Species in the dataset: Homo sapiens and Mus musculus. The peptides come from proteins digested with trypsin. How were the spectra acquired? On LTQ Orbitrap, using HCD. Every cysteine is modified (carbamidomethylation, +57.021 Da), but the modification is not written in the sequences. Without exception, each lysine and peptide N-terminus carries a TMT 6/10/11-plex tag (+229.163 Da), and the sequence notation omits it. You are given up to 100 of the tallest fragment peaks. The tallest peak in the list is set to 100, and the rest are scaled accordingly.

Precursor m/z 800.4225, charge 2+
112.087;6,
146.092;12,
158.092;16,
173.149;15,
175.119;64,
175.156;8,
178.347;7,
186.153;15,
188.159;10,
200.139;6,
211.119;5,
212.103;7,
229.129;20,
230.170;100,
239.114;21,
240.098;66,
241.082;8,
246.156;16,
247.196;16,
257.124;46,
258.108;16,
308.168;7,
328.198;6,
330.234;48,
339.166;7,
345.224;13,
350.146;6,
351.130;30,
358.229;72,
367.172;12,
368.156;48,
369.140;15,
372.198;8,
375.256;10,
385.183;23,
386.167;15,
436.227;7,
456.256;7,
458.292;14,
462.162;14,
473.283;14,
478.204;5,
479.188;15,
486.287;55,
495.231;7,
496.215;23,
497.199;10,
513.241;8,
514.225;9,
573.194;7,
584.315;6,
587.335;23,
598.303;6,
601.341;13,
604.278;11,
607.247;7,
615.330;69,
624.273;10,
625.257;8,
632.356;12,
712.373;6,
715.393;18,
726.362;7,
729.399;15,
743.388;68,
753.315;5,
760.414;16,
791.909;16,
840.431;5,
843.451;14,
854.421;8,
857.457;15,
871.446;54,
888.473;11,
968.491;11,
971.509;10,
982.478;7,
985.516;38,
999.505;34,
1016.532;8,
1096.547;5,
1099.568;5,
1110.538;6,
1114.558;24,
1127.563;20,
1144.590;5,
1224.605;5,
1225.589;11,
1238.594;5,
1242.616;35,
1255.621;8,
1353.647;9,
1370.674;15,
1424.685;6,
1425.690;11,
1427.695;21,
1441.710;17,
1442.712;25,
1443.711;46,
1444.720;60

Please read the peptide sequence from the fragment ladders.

The uncharged mass of the precursor at m/z 800.4225 (2+) is 1598.830 Da.

y series read C-terminus first; origin at water plus a proton (19.018):
y1 175.119: +156.101 = R
y2 246.156: +71.037 = A
y3 345.224: +99.068 = V
y4 473.283: +128.059 = Q
y5 601.341: +128.058 = Q
y6 729.399: +128.058 = Q
y7 857.457: +128.058 = Q
y8 985.516: +128.059 = Q
y9 1114.558: +129.042 = E
y10 1242.616: +128.058 = Q
What is left from the last y ion to MH+: 357.22 = Q with the terminal +229.16

For the b series, read from the N-terminus and start from a proton (1.007):
b1 358.229: +357.222 = Q with the terminal +229.16
b2 486.287: +128.058 = Q
b3 615.330: +129.043 = E
b4 743.388: +128.058 = Q
b5 871.446: +128.058 = Q
b6 999.505: +128.059 = Q
b7 1127.563: +128.058 = Q
b8 1255.621: +128.058 = Q
The last b ion falls 326.21 short of MH+ minus water, which corresponds to an unresolved gap

Record: peptide QQEQQQQQVAR, matched; mass 1598.833 Da, calculated.

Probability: 99%
Annotated peaks: 112.087 (immonium R-NH3) | 158.092 (y1-NH3) | 175.119 (y1) | 229.129 (y2-NH3) | 230.170 (tag ion) | 240.098 (internal QE-H2O) | 246.156 (y2) | 257.124 (internal QQ) | 258.108 (internal QE) | 328.198 (y3-NH3) | 330.234 (a1) | 345.224 (y3) | 358.229 (b1) | 368.156 (internal QEQ-H2O) | 385.183 (internal QQQ) | 386.167 (internal QEQ) | 456.256 (y4-NH3) | 458.292 (a2) | 473.283 (y4) | 486.287 (b2) | 513.241 (internal QQQQ) | 514.225 (internal QEQQ) | 584.315 (y5-NH3) | 587.335 (a3) | 598.303 (b3-NH3) | 601.341 (y5) | 615.330 (b3) | 712.373 (y6-NH3) | 715.393 (a4) | 726.362 (b4-NH3) | 729.399 (y6) | 743.388 (b4) | 791.909 (parent-NH3^2) | 840.431 (y7-NH3) | 843.451 (a5) | 854.421 (b5-NH3) | 857.457 (y7) | 871.446 (b5) | 968.491 (y8-NH3) | 971.509 (a6) | 982.478 (b6-NH3) | 985.516 (y8) | 999.505 (b6) | 1096.547 (y9-H2O) | 1099.568 (a7) | 1110.538 (b7-NH3) | 1114.558 (y9) | 1127.563 (b7) | 1224.605 (y10-H2O) | 1225.589 (y10-NH3) | 1238.594 (b8-NH3) | 1242.616 (y10) | 1255.621 (b8)